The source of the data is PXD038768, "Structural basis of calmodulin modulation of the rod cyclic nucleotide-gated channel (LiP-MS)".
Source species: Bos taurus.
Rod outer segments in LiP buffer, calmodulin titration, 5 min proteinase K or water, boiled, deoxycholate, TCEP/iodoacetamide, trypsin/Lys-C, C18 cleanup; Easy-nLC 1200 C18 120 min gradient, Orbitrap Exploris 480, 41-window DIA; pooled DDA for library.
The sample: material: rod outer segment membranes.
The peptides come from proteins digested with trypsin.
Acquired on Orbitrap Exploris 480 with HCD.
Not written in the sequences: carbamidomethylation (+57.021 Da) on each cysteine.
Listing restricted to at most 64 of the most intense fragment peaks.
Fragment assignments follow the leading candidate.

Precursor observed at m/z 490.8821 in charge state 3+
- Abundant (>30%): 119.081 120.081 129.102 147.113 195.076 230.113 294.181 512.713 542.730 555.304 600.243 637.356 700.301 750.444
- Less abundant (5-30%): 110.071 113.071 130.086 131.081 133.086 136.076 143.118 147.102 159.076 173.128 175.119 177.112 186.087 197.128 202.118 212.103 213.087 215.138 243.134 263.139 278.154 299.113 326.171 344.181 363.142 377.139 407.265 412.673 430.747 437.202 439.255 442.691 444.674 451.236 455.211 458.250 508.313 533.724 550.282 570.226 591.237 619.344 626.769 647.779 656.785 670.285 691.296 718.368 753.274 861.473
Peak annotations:
y1 +R: 175.12
y3 +PW: 458.25
y4 +P: 555.30
y4(2+): 278.15
y5 +Y: 718.37
y8(2+) +AE(+37.95)Q: 542.73
y9(2+) +D: 600.24
y10(2+) +L: 656.79
y11(2+) +S: 700.30
b2 +AS: 159.08
b7: 753.27
y8-18(2+): 533.72
y9-18(2+): 591.24
y10-18(2+): 647.78
y11-18(2+): 691.30
a2: 131.08
imm Y: 136.08
Leading candidate: ASLDAEQYPPWR with a calcium ion in place of two protons (+37.947 Da); the site is not settled (highly likely, 90%)
Species: Bos taurus
Neutral mass: 1469.624 Da